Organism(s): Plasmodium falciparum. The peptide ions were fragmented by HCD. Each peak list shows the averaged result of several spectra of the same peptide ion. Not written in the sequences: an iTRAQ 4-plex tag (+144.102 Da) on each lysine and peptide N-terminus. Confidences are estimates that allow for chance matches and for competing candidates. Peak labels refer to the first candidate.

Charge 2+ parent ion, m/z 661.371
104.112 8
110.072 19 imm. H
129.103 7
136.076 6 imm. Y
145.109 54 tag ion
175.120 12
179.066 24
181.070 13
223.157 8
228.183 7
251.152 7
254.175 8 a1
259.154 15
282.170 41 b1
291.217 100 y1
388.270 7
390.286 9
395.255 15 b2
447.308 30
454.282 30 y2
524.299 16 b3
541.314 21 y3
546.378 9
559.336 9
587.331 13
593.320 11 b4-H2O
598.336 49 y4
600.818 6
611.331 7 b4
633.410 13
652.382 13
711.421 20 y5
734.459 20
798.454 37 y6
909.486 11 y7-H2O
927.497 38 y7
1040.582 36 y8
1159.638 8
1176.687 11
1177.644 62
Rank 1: HIESLGSYK (prob. 99%)
Formula: C54[13C]6H96N14[15N]2O17 | Intensity explained: 62% | Bonds covered: 8 of 8 | Residues whose order the peaks leave open: none